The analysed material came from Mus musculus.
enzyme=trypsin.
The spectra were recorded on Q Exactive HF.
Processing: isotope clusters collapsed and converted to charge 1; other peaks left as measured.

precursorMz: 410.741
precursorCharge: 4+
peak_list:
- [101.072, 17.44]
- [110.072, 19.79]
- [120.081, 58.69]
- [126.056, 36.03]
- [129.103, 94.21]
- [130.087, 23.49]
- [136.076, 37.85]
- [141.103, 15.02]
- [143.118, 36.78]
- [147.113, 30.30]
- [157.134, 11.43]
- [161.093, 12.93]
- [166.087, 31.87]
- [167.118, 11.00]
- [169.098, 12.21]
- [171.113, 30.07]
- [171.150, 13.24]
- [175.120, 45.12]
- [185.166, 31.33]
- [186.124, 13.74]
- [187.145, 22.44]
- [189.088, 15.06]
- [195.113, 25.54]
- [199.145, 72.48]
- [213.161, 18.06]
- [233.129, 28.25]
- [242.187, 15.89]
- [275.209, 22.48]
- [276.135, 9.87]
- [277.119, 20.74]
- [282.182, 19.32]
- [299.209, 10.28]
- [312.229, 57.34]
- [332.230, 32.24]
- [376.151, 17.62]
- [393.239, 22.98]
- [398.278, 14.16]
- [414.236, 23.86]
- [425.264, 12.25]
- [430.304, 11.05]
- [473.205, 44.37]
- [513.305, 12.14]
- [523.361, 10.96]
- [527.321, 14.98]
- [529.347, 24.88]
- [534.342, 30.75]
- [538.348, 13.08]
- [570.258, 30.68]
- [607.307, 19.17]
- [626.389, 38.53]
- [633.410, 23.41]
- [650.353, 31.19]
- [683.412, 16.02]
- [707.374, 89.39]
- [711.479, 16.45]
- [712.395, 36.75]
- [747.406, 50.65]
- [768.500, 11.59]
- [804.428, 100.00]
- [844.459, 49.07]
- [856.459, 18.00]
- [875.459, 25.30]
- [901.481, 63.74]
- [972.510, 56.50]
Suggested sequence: (+57.02)-LKVLDGIPPPYDKK [50%]; else LK(+57.02)VLDGIPPPYDKK [20%]
Too few site-determining ions to place the modification firmly.
Precursor neutral mass: 1638.935 Da
Assignments (top candidate):
147.113 → y1
275.209 → y2
650.353 → y5
747.406 → y6
844.459 → y7
171.113 → b1
299.209 → b2
398.278 → b3
626.389 → b5
683.412 → b6
129.103 → y1-H2O
130.087 → y1-NH3
282.182 → b2-NH3
141.103 → b2-H2O^2
143.118 → a1
376.151 → PYD internal
473.205 → PPYD internal
570.258 → PPPYD internal
136.076 → Imm-Y